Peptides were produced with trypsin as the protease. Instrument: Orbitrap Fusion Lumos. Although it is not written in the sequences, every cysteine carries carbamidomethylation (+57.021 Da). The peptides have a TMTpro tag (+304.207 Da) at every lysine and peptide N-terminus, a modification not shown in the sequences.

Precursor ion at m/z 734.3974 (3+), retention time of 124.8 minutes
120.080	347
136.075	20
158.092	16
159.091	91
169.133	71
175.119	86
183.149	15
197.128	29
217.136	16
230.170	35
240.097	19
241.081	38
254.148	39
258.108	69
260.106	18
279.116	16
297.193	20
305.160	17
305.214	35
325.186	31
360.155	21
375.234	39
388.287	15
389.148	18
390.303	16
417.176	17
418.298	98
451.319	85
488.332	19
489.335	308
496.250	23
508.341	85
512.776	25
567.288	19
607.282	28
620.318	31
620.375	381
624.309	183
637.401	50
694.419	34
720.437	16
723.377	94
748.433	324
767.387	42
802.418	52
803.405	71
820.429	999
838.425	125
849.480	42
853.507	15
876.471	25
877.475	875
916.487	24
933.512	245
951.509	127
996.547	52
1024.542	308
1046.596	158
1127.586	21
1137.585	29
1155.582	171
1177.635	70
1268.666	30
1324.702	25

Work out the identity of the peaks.
F immonium 120.080
y1-NH3 158.092
int(PV-CO) 169.133
y1 175.119
int(PV) 197.128
int(QE-H2O) 240.097
int(PVG) 254.148
int(QE) 258.108
int(MQ) 260.106
int(FM) 279.116
y2-NH3 305.160
cleaved tag 305.214
int(PVGA) 325.186
int(MQE) 389.148
a1 390.303
b1 418.298
b2 489.335
y4 496.250
y5 567.288
y6-NH3 607.282
b3 620.375
y6 624.309
a4 720.437
y7 723.377
b4 748.433
y8-H2O 802.418
y8-NH3 803.405
y8 820.429
a5 849.480
b5 877.475
y9-NH3 916.487
y9 933.512
a6 996.547
b6 1024.542
y10 1046.596
a7 1127.586
b7 1155.582
y11 1177.635
b8 1268.666
y12 1324.702

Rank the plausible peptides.
LAMQEFMILPVGASSFR
Estimated confidence: almost certain